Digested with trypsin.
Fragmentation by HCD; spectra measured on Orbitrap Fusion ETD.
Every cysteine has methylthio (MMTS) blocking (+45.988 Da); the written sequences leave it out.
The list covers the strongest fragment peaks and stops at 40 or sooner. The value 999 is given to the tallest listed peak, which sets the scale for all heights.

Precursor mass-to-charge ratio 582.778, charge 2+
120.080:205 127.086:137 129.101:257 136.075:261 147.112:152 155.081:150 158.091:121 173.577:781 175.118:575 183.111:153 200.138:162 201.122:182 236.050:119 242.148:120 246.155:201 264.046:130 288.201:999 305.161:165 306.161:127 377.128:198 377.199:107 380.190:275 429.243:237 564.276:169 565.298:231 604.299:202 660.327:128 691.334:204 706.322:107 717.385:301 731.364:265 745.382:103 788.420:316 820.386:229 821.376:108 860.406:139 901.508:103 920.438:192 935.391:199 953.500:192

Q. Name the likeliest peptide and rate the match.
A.
1) NCLALADDRK: near certain, 99%

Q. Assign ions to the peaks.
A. 129.101 (y(1)-H2O) | 147.112 (y(1)) | 236.050 (a(2)) | 264.046 (b(2)) | 377.128 (b(3)) | 604.299 (y(5)) | 717.385 (y(6)) | 788.420 (y(7)) | 901.508 (y(8))

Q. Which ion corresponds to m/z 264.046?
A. Ion: b(2). m/z: 264.046. Corresponds to the first 2 residues (NC), charge 1+.

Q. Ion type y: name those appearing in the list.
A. y1, y5, y6, y7 and y8.

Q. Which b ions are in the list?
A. b2 and b3.

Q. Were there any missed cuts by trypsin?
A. Yes, 1: after R9.